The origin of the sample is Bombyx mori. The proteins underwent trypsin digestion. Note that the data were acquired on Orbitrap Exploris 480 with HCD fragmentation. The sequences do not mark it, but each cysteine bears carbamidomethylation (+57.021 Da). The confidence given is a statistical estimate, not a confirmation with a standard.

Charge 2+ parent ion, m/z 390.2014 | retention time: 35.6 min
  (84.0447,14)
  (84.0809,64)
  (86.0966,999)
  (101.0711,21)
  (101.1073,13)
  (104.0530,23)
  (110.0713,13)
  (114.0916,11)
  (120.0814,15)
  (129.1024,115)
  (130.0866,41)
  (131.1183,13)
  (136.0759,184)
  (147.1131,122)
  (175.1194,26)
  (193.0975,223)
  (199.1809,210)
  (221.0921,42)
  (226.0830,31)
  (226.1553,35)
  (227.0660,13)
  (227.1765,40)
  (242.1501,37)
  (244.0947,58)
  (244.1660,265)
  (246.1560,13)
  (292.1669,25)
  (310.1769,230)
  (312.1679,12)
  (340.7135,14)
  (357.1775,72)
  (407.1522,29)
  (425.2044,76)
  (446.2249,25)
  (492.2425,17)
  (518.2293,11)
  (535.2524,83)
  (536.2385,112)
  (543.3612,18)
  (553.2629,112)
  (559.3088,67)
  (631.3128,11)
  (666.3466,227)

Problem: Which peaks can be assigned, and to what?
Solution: imm. K-NH3 at 84.0809 | imm. L/I at 86.0966 | imm. K at 101.1073 | y(1)-H2O+ at 129.1024 | y(1)-NH3+ at 130.0866 | imm. Y at 136.0759 | y(1)+ at 147.1131 | a(2)+ at 193.0975 | b(2)+ at 221.0921 | y(2)-H2O+ at 226.1553 | y(2)+ at 244.1660 | y(4)+ at 446.2249 | b(5)-H2O+ at 518.2293 | b(5)+ at 536.2385 | y(5)+ at 559.3088

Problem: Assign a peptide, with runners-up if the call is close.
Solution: GYLSDPK
P(correct): 0.95

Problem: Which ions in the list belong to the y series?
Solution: y1, y2, y4 and y5.